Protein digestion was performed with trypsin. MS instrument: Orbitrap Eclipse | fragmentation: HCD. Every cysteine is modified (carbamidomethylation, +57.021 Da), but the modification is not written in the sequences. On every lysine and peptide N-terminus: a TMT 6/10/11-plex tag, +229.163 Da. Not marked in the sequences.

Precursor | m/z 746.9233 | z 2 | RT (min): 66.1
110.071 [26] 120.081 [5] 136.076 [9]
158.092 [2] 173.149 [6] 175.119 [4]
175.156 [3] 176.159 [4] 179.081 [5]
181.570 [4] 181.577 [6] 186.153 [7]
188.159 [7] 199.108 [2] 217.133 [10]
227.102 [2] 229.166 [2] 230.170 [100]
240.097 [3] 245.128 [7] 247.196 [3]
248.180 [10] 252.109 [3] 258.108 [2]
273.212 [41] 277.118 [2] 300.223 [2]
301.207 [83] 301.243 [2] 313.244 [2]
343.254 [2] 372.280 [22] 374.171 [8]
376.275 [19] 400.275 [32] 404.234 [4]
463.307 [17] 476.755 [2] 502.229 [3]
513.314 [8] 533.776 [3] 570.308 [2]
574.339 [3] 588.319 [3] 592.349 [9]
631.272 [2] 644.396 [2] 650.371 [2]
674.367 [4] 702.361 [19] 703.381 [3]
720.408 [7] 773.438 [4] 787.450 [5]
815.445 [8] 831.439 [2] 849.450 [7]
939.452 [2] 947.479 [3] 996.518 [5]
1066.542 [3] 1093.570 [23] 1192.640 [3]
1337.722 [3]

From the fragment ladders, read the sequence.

Charge 2+ and m/z 746.9233 put the neutral mass of the precursor at 1491.832 Da.

The y ions, taken from the C-terminus, build up from water plus a proton (19.018):
y1 376.275: +357.257 = K(+229.16)
y2 463.307: +87.032 = S
y3 592.349: +129.042 = E
y4 720.408: +128.059 = Q
y5 849.450: +129.042 = E
y6 996.518: +147.068 = F
y7 1093.570: +97.052 = P
y8 1192.640: +99.070 = V
What remains between the final y ion and the whole peptide (MH+)? 300.20 = A with the terminal +229.16

The b series is read from the N-terminus and starts from a proton (1.007):
b1 301.207: +300.200 = A with the terminal +229.16
b2 400.275: +99.068 = V
b4 644.396: +244.121 = maybe F + P, or L/I + M; order not shown
b5 773.438: +129.042 = E

The matched peptide reads AVPFEQESK and has a calculated mass of 1491.834 Da.

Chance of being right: 0.99
Assigned peaks:
ion	m/z
immonium F	120.081
internal-PF-CO	217.133
whole tag	230.170
internal-EQ-H2O	240.097
internal-PF	245.128
internal-EQ	258.108
a1	273.212
internal-FE	277.118
b1	301.207
a2	372.280
internal-PFE	374.171
y1	376.275
b2	400.275
y2	463.307
internal-PFEQ	502.229
y3-H2O	574.339
y3	592.349
internal-PFEQE	631.272
b4	644.396
y4-NH3	703.381
y4	720.408
b5	773.438
y5-H2O	831.439
y5	849.450
y6	996.518
y7	1093.570
y8	1192.640
Further peaks fit a co-eluting peptide: SSPSNIHNILPECANK [z=3] - b2 404.234, b4 588.319, b5 702.361, b6 815.445, y6 947.479, b8 1066.542